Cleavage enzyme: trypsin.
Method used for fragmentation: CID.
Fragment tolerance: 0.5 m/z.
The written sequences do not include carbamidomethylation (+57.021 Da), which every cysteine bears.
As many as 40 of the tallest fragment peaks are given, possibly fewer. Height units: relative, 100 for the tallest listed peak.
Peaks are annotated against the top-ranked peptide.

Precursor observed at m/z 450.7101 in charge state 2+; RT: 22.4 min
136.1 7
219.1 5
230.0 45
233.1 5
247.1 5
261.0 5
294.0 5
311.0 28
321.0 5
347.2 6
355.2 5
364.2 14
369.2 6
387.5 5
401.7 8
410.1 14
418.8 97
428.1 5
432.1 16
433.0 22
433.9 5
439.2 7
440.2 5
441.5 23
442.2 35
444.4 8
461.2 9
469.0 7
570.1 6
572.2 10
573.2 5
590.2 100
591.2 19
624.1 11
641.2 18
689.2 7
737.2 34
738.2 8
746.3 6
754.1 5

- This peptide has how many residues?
  Peptide length = 7 residues.

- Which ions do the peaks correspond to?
  294.0 -> b2-NH3, 311.0 -> b2, 347.2 -> y3, 369.2 -> y6²⁺, 441.5 -> prec-H2O²⁺, 461.2 -> y4, 572.2 -> y5-H2O, 590.2 -> y5, 591.2 -> y5 isotope, 624.1 -> b5-NH3, 641.2 -> b5, 737.2 -> y6, 738.2 -> y6 isotope, 754.1 -> b6

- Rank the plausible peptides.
  YM[Oxidation]ENSLK
Estimated probability: 99%

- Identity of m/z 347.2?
  The ion observed at m/z 347.2 is y3. It represents the last 3 residues (SLK), charge 1+.